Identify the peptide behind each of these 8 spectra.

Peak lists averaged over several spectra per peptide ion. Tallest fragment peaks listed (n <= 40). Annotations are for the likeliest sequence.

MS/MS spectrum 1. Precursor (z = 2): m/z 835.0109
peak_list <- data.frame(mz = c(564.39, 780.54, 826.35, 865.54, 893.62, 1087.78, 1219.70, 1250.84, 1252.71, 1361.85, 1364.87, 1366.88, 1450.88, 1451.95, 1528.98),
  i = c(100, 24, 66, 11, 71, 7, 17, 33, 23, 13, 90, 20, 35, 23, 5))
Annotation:
564.39	y2
780.54	b4
826.35	precursor-H2O^2+
865.54	a5
893.62	b5
1087.78	b7-H2O
1250.84	y8
Likeliest peptide: (+304.21)-NFLTLPN(+0.98)IK(+304.21)
Confidence: confident
Molecular formula: C64[13C]14H129N17[15N]2O20
Calculated mass: 1668.0072 Da
Bond coverage: 4 of 8
Protein match: Ribulose bisphosphate carboxylase/oxygenase activase, chloroplastic (RCA, P10896)
Protein's organism: Arabidopsis thaliana

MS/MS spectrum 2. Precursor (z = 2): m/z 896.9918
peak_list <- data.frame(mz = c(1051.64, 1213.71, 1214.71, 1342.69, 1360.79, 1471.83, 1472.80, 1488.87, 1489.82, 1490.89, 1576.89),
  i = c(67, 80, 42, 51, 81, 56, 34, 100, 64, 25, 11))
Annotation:
1213.71	y7
1214.71	y7 13C
1342.69	b8
1360.79	y8
Likeliest peptide: (+304.21)-QFYPEIMEK(+304.21)
Confidence: probable
Molecular formula: C69[13C]14H129N17[15N]2O22S
Calculated mass: 1791.9691 Da
Bond coverage: 3 of 8

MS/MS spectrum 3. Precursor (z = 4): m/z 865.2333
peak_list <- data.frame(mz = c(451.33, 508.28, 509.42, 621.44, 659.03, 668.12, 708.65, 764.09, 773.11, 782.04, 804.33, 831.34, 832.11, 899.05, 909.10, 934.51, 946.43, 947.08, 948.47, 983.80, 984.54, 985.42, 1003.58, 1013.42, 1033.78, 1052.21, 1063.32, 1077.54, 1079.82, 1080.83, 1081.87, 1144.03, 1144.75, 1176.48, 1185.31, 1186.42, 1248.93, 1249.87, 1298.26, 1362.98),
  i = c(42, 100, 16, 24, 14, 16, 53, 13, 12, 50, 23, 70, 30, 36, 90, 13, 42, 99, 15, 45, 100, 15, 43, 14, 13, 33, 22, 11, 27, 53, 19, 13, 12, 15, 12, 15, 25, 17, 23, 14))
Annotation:
451.33	y1
508.28	y2
509.42	y2 13C
621.44	y3
668.12	b9^2+
899.05	y14^2+
948.47	y15^2+
1013.42	y16^2+
1144.75	b7-H2O
1248.93	b20^2+
1298.26	b21^2+
1362.98	b22^2+ or y10
Likeliest peptide: (+304.21)-LLEPYEIATVEVPEAHM(+15.99)GPVVELLGK(+304.21)
Confidence: probable
Molecular formula: C144[13C]14H257N35[15N]2O46S
Calculated mass: 3456.9040 Da
Bond coverage: 9 of 25
Protein match: Putative elongation factor TypA-like SVR3, chloroplastic (SVR3, F4K410)
Protein's organism: Arabidopsis thaliana

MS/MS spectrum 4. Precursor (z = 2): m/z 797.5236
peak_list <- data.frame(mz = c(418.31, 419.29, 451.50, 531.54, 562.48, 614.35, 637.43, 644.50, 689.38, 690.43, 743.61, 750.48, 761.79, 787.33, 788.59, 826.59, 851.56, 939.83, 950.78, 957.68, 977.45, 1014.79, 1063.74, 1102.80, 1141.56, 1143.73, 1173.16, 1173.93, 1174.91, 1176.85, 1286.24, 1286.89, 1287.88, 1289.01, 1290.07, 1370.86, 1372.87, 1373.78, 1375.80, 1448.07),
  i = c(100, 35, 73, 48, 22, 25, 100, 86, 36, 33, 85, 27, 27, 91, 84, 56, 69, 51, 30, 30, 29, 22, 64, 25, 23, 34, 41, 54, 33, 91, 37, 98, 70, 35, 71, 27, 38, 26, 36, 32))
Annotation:
418.31	b1
419.29	b1 13C
451.50	y1
531.54	b2
562.48	y2-H2O
637.43	y3
644.50	b3
743.61	b4
750.48	y4
788.59	precursor-H2O^2+
826.59	b5-H2O
851.56	y5
950.78	y6
957.68	b6
1014.79	b7
1063.74	y7
1143.73	b8
1176.85	y8
Likeliest peptide: (+304.21)-LLLVTLGEK(+304.21)
Confidence: confident
Molecular formula: C60[13C]14H132N16[15N]2O19
Calculated mass: 1593.0327 Da
Bond coverage: 8 of 8

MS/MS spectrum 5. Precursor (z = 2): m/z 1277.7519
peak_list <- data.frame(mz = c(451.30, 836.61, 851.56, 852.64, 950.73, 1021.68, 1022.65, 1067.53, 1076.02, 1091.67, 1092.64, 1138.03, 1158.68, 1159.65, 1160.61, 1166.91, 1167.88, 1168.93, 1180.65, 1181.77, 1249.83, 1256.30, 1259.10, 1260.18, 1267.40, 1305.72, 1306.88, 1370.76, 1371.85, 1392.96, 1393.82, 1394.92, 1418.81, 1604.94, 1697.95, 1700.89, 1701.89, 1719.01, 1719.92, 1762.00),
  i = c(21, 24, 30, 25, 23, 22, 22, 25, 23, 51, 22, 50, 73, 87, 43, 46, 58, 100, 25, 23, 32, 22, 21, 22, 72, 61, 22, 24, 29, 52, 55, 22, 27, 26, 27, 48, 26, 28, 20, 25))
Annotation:
836.61	b2
950.73	b3
1076.02	y15^2+
1091.67	y9
1092.64	y9 13C
1249.83	b5
1305.72	y11
1306.88	y11 13C
1418.81	y12
1604.94	y13
1719.01	y14
1719.92	y14 13C
Likeliest peptide: (+304.21)-VK(+304.21)NWITINQLYTVPTR
Confidence: probable
Molecular formula: C104[13C]14H192N30[15N]2O30
Calculated mass: 2553.4893 Da
Bond coverage: 6 of 15
Protein match: Myrosinase 1 (TGG1, P37702)
Protein's organism: Arabidopsis thaliana

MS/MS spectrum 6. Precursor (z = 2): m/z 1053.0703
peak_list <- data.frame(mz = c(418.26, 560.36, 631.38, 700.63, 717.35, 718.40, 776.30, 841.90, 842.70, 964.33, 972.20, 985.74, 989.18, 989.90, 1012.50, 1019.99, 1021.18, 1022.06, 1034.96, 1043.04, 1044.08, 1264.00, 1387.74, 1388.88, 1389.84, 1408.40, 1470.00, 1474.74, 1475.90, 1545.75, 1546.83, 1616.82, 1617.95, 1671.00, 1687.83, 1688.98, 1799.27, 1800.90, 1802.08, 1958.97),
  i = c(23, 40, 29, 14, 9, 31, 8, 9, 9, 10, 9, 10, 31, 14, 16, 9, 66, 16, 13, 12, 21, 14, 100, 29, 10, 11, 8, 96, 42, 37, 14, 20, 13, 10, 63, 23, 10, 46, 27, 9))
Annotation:
418.26	b1
560.36	b3
631.38	b4
718.40	b5
1044.08	precursor-H2O^2+
1387.74	y12
1388.88	y12 13C
1474.74	y13
1475.90	y13 13C
1545.75	y14
1546.83	y14 13C
1616.82	y15
1617.95	y15 13C
1687.83	y16
1688.98	y16 13C
Likeliest peptide: (+304.21)-LAAASPSTIFSFFNTAR
Confidence: probable
Molecular formula: C90[13C]7H149N24[15N]O27
Calculated mass: 2104.1260 Da
Bond coverage: 5 of 16
Protein match: Flavonol-3-O-rhamnosyltransferase (UGT78D1, Q9S9P6)
Protein's organism: Arabidopsis thaliana

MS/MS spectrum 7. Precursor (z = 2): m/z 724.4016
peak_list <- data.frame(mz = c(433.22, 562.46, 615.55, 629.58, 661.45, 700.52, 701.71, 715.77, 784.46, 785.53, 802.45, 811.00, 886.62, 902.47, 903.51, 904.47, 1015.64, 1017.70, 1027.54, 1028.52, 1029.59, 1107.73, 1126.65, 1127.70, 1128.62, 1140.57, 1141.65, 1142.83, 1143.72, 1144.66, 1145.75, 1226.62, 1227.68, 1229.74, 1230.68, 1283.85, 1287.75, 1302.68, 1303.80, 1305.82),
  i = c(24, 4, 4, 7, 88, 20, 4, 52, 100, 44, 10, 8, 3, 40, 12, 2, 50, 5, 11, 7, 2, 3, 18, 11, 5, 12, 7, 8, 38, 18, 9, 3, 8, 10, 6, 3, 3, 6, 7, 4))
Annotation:
433.22	b1
562.46	y5
629.58	b3-H2O
700.52	b4-H2O
701.71	b4-H2O 13C
715.77	precursor-H2O^2+
886.62	b6
902.47	y9
903.51	y9 13C
1015.64	y10
Likeliest peptide: (+304.21)-QLTAPAGWSGR
Confidence: probable
Molecular formula: C57[13C]7H102N19[15N]O18
Calculated mass: 1446.7886 Da
Bond coverage: 3 of 10
Protein match: Pathogenesis-related protein 5 (At1g75040, P28493)
Protein's organism: Arabidopsis thaliana

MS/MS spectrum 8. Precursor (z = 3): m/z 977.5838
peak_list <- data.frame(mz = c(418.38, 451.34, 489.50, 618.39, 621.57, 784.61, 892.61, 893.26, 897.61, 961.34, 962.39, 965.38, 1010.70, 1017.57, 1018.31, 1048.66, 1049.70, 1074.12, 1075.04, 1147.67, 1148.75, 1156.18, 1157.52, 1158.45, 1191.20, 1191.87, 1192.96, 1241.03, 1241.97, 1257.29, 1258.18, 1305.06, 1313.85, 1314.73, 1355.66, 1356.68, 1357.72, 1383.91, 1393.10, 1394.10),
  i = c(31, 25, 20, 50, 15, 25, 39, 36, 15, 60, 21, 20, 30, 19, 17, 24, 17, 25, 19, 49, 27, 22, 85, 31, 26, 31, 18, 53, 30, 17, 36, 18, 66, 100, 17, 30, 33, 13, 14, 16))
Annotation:
418.38	b1
451.34	y1
489.50	b2
618.39	b3
621.57	y3
784.61	y4
892.61	y10^2+
897.61	y5
961.34	b12^2+
1010.70	y6
1017.57	b13^2+
1048.66	b7
1049.70	b7 13C
1074.12	b14^2+
1147.67	b8
1148.75	b8 13C
1157.52	y15^2+
1191.20	b16^2+
1241.03	b17^2+
1257.29	y17^2+
Likeliest peptide: (+304.21)-LAEPIGYVPK(+304.21)EDILYAVK(+304.21)
Confidence: confident
Molecular formula: C117[13C]21H224N29[15N]3O36
Calculated mass: 2929.7297 Da
Bond coverage: 11 of 17
Protein match: Assimilatory sulfite reductase (ferredoxin), chloroplastic (SIR, Q9LZ66)
Protein's organism: Arabidopsis thaliana

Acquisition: The sample was obtained from Arabidopsis thaliana. Fragment ions were generated by CID. Fragments were measured at unit resolution, so match them within 0.5 m/z.